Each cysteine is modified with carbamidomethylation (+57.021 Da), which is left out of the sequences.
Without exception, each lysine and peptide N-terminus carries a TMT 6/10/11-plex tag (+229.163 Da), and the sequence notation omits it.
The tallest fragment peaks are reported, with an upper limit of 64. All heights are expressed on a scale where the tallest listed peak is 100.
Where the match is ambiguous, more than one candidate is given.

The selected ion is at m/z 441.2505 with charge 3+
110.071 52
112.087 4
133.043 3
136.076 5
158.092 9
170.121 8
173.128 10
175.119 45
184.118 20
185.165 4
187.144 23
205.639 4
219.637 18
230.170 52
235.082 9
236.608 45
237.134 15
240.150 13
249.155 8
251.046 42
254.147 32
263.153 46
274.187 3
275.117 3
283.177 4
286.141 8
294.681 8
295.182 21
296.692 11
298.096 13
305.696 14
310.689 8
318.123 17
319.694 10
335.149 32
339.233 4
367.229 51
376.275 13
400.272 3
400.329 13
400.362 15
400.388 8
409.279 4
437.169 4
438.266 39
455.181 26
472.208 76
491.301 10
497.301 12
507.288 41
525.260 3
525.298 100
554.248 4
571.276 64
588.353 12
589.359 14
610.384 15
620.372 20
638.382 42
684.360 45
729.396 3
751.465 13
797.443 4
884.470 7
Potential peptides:
1. HASILVHCR - high, 99%
Theoretical neutral mass: 1320.7288 Da
Mass error: +0.7 ppm
Cleavages seen: 8 of 8
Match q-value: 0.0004
Ion assignments:
b3: 525.298
y3: 472.208
y4: 571.276
whole tag: 230.170
Imm-H: 110.071
b1: 367.229
b3++: 263.153
y5: 684.360
y1: 175.119
y3++: 236.608
b4: 638.382
b3-H2O: 507.288
b2: 438.266
y2: 335.149
b3-H2O++: 254.147
y3-NH3: 455.181
b1++: 184.118
b4-H2O: 620.372
b2++: 219.637
y2-NH3: 318.123
a4: 610.384
int(VH): 237.134
b5: 751.465
int(HC): 298.096
a3: 497.301
b4++: 319.694
y1-NH3: 158.092
b4-H2O++: 310.689
y4++: 286.141
y7: 884.470
a1: 339.233
Imm-R-NH3: 112.087
y6: 797.443
y4-NH3: 554.248
Imm-C(cam): 133.043

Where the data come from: Sample source (organism): Rattus norvegicus. For digestion, trypsin was used. Mass spectrometer: Q Exactive. Fragmentation method: HCD.